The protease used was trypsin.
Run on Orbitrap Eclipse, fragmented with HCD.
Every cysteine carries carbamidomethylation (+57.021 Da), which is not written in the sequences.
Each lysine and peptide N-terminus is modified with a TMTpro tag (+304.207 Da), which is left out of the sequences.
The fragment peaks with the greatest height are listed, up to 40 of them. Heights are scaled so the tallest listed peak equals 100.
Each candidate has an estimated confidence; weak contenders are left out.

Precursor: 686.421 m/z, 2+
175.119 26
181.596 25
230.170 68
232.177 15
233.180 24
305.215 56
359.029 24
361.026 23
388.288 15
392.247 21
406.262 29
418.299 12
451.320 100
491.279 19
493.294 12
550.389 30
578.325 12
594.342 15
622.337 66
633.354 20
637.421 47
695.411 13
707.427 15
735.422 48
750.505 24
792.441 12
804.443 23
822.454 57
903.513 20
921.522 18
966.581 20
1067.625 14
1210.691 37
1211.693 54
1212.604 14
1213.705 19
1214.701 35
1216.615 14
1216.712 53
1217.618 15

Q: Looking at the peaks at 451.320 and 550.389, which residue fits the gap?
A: The difference is 99.069, which corresponds to valine (V), residue mass 99.068.

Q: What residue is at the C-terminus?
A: It is lysine (K).

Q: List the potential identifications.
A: TSELSVK [firm]

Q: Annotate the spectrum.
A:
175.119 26 ?
181.596 25 ?
230.170 68 ?
232.177 15 ?
233.180 24 ?
305.215 56 whole tag
359.029 24 ?
361.026 23 ?
388.288 15 ?
392.247 21 ?
406.262 29 b1
418.299 12 ?
451.320 100 y1
491.279 19 ?
493.294 12 b2
550.389 30 y2
578.325 12 ?
594.342 15 a3
622.337 66 b3
633.354 20 ?
637.421 47 y3
695.411 13 ?
707.427 15 a4
735.422 48 b4
750.505 24 y4
792.441 12 ?
804.443 23 b5-H2O
822.454 57 b5
903.513 20 b6-H2O
921.522 18 b6
966.581 20 y6
1067.625 14 ?
1210.691 37 ?
1211.693 54 ?
1212.604 14 ?
1213.705 19 ?
1214.701 35 ?
1216.615 14 ?
1216.712 53 ?
1217.618 15 ?

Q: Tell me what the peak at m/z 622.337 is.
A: At m/z 622.337 the ion is b3, which denotes the first 3 residues (TSE), charge 1+.

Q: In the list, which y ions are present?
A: y1, y2, y3, y4 and y6.

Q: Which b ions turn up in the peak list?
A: b1, b2, b3, b4, b5 and b6.